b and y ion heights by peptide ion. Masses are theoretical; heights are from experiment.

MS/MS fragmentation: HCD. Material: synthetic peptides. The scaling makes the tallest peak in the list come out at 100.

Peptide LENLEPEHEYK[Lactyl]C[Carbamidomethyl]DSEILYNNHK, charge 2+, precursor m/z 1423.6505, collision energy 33
```
(243.1339, 43.3) [b(2)]
(284.1717, 47.8) [y(2)]
(357.1768, 100.0) [b(3)]
(512.2576, 71.2) [y(4)]
(788.4050, 51.9) [y(6)]
```

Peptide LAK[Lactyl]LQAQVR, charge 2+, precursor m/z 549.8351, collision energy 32
```
(175.1190, 16.8) [y(1)]
(185.1284, 19.2) [b(2)]
(274.1874, 7.5) [y(2)]
(385.2445, 73.5) [b(3)]
(402.2459, 14.2) [y(3)]
(413.2451, 3.7) [b(7)^2]
(457.7745, 21.3) [y(7)^2]
(473.2831, 36.1) [y(4)]
(493.2931, 6.2) [y(8)^2]
(498.3286, 3.9) [b(4)]
(601.3416, 83.4) [y(5)]
(626.3872, 0.6) [b(5)]
(714.4257, 100.0) [y(6)]
(825.4828, 0.2) [b(7)]
(914.5418, 53.4) [y(7)]
(985.5789, 15.8) [y(8)]
```

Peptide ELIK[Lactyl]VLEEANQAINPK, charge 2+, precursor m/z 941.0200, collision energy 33
```
(147.1128, 64.8) [y(1)]
(243.1339, 93.7) [b(2)]
(244.1656, 93.7) [y(2)]
(356.2180, 21.3) [b(3)]
(358.2085, 100.0) [y(3)]
(471.2926, 17.7) [y(4)]
(542.3297, 32.0) [y(5)]
(556.3341, 25.7) [b(4)]
(655.4025, 12.9) [b(5)]
(763.4147, 32.1) [y(13)^2]
(784.4312, 15.4) [y(7)]
(855.4683, 29.6) [y(8)]
(984.5109, 22.3) [y(9)]
(1113.5535, 15.2) [y(10)]
(1226.6376, 33.4) [y(11)]
(1325.7059, 14.1) [y(12)]
```

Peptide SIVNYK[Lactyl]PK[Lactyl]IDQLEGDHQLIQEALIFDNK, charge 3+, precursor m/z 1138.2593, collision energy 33
```
(147.1128, 14.6) [y(1)]
(201.1234, 74.4) [b(2)]
(261.1557, 53.1) [y(2)]
(300.1918, 22.4) [b(3)]
(376.1827, 32.3) [y(3)]
(414.2347, 23.5) [b(4)]
(523.2511, 92.6) [y(4)]
(577.2980, 35.3) [b(5)]
(636.3351, 48.6) [y(5)]
(749.4192, 23.9) [y(6)]
(777.4141, 8.8) [b(6)]
(820.4564, 13.0) [y(7)]
(949.4989, 10.7) [y(8)]
(1077.5575, 18.2) [y(9)]
(1113.5555, 12.7) [y(19)^2]
(1170.0975, 11.9) [y(20)^2]
(1190.6416, 13.3) [y(10)]
(1270.1555, 7.0) [y(21)^2]
(1303.7256, 11.1) [y(11)]
(1318.6820, 100.0) [y(22)^2]
(1418.7400, 20.8) [y(23)^2]
(1568.8431, 13.5) [y(13)]
(1740.8915, 12.1) [y(15)]
(1869.9341, 9.6) [y(16)]
```

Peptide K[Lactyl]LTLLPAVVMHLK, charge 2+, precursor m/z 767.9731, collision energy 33
```
(147.1128, 12.2) [y(1)]
(260.1969, 4.9) [y(2)]
(314.2074, 42.2) [b(2)]
(397.2558, 27.1) [y(3)]
(415.2551, 53.5) [b(3)]
(447.7651, 5.5) [y(8)^2]
(528.2963, 16.0) [y(4)]
(528.3392, 20.7) [b(4)]
(627.3647, 12.3) [y(5)]
(726.4331, 6.8) [y(6)]
(894.5229, 100.0) [y(8)]
(1007.6071, 21.2) [y(9)]
(1120.6910, 15.6) [y(10)]
(1221.7388, 37.2) [y(11)]
```

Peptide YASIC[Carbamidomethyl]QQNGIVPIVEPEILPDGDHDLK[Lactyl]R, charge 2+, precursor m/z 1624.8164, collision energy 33
```
(175.1190, 20.0) [y(1)]
(235.1077, 8.2) [b(2)]
(322.1397, 12.0) [b(3)]
(375.2350, 11.2) [y(2)]
(435.2238, 4.4) [b(4)]
(488.3191, 50.7) [y(3)]
(603.3461, 18.9) [y(4)]
(740.4050, 95.1) [y(5)]
(855.4319, 4.5) [y(6)]
(912.4534, 100.0) [y(7)]
(1022.4360, 7.0) [b(9)]
(1027.4803, 6.2) [y(8)]
(1124.5331, 81.5) [y(9)]
(1237.6172, 31.9) [y(10)]
(1350.7012, 9.9) [y(11)]
(1576.7965, 35.2) [y(13)]
(1705.8391, 6.5) [y(14)]
(1804.9076, 7.5) [y(15)]
```

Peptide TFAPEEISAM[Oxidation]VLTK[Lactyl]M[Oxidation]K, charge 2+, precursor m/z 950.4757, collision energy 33
```
(147.1128, 45.0) [y(1)]
(249.1234, 100.0) [b(2)]
(294.1482, 41.9) [y(2)]
(320.1605, 19.8) [b(3)]
(494.2643, 32.7) [y(3)]
(595.3120, 43.4) [y(4)]
(708.3961, 40.2) [y(5)]
(790.8992, 33.5) [y(13)^2]
(807.4645, 35.1) [y(6)]
(877.4230, 20.3) [b(15)^2]
(1025.5370, 49.9) [y(8)]
(1112.5690, 89.0) [y(9)]
(1225.6531, 36.2) [y(10)]
(1354.6957, 29.9) [y(11)]
```

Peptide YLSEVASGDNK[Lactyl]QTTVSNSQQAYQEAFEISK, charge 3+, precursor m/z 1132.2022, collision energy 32
```
(147.1128, 41.2) [y(1)]
(234.1448, 100.0) [y(2)]
(277.1547, 23.6) [b(2)]
(347.2289, 42.5) [y(3)]
(364.1867, 9.7) [b(3)]
(412.2134, 1.2) [y(7)^2]
(476.2715, 46.5) [y(4)]
(493.2293, 11.4) [b(4)]
(557.7744, 1.4) [y(9)^2]
(592.2977, 20.4) [b(5)]
(593.2930, 10.7) [y(10)^2]
(618.7908, 4.4) [b(11)^2]
(623.3399, 18.6) [y(5)]
(657.3223, 1.9) [y(11)^2]
(663.3348, 18.0) [b(6)]
(682.8201, 3.0) [b(12)^2]
(694.3770, 25.7) [y(6)]
(721.3515, 5.0) [y(12)^2]
(733.3439, 12.7) [b(13)^2]
(750.3668, 9.7) [b(7)]
(807.3883, 4.1) [b(8)]
(821.8890, 9.4) [y(14)^2]
(823.4196, 38.5) [y(7)]
(833.4020, 2.4) [b(15)^2]
(914.9392, 1.3) [y(16)^2]
(922.4153, 3.2) [b(9)]
(933.9395, 4.1) [b(17)^2]
(951.4782, 29.4) [y(8)]
(965.4631, 1.9) [y(17)^2]
(1015.9869, 2.7) [y(18)^2]
(1036.4581, 5.2) [b(10)]
(1105.5140, 1.4) [b(20)^2]
(1114.5415, 56.4) [y(9)]
(1141.0326, 2.1) [b(21)^2]
(1185.5786, 54.8) [y(10)]
(1222.5642, 1.9) [b(22)^2]
(1236.5742, 8.7) [b(11)]
(1313.6372, 25.4) [y(11)]
(1364.6328, 7.7) [b(12)]
(1402.1545, 0.5) [y(25)^2]
(1441.6958, 4.1) [y(12)]
(1528.7278, 10.6) [y(13)]
(1559.7260, 1.1) [y(28)^2]
(1642.7708, 5.2) [y(14)]
(1665.7966, 3.9) [b(15)]
(1729.8027, 14.2) [y(15)]
(1866.8716, 1.3) [b(17)]
(1929.9188, 1.8) [y(17)]
```

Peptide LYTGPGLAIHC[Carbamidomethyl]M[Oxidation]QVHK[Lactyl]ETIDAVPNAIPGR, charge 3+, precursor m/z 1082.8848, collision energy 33
```
(175.1190, 11.8) [y(1)]
(277.1547, 20.0) [b(2)]
(329.1932, 48.7) [y(3)]
(724.4100, 100.0) [y(7)]
(823.4785, 12.6) [y(8)]
(845.4496, 12.9) [y(15)^2]
(894.5156, 37.7) [y(9)]
(1009.5425, 38.1) [y(10)]
(1223.6743, 28.8) [y(12)]
(1330.6283, 11.9) [b(12)]
(1352.7168, 24.7) [y(13)]
(1552.8330, 27.7) [y(14)]
```

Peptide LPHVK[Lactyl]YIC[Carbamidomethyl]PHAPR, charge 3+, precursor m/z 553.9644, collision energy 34
```
(172.1080, 3.0) [y(3)^2]
(175.1190, 16.1) [y(1)]
(211.1441, 6.9) [b(2)]
(240.6375, 14.3) [y(4)^2]
(272.1717, 16.7) [y(2)]
(289.1639, 24.8) [y(5)^2]
(343.2088, 30.1) [y(3)]
(348.2030, 9.6) [b(3)]
(405.7291, 1.9) [b(6)^2]
(447.2714, 4.6) [b(4)]
(480.2677, 28.0) [y(4)]
(577.3205, 100.0) [y(5)]
(647.3875, 18.7) [b(5)]
(810.4509, 22.3) [b(6)]
(923.5349, 8.2) [b(7)]
```